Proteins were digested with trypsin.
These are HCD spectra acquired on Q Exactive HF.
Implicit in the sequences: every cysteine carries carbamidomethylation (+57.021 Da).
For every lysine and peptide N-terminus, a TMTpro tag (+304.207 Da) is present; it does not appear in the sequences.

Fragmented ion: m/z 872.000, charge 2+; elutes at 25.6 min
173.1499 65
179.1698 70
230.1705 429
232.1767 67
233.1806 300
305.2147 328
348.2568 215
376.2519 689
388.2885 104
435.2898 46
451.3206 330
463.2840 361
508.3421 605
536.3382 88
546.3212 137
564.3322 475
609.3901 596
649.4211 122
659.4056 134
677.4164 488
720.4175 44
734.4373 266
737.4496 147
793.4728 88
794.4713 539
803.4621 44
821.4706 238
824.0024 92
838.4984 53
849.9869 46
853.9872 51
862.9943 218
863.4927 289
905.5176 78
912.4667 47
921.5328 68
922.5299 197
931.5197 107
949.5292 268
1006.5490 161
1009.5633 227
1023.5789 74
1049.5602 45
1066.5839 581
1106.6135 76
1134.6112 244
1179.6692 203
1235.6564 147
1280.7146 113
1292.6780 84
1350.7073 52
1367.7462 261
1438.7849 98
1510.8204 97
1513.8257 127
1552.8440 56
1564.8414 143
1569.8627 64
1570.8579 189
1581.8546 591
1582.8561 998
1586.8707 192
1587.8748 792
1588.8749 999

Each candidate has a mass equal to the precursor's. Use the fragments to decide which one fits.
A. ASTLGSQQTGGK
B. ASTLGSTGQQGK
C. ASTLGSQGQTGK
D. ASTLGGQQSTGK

C, sequence ASTLGSQGQTGK. Ion matches (b and y): 18 for A, 16 for B, 22 for C and 16 for D.

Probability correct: 99%
Ions assigned:
mz,ion
451.3206,y1
508.3421,y2
609.3901,y3
737.4496,y4
794.4713,y5
922.5299,y6
1009.5633,y7
1066.5839,y8
1179.6692,y9
1280.7146,y10
1367.7462,y11
376.2519,b1
463.2840,b2
564.3322,b3
677.4164,b4
734.4373,b5
821.4706,b6
949.5292,b7
1006.5490,b8
1134.6112,b9
1235.6564,b10
1292.6780,b11
720.4175,y4-NH3
1049.5602,y8-NH3
546.3212,b3-H2O
659.4056,b4-H2O
803.4621,b6-H2O
931.5197,b7-H2O
348.2568,a1
435.2898,a2
536.3382,a3
649.4211,a4
793.4728,a6
921.5328,a7
1106.6135,a9
862.9943,precursor-H2O^2+
863.4927,precursor-NH3^2+
305.2147,intact tag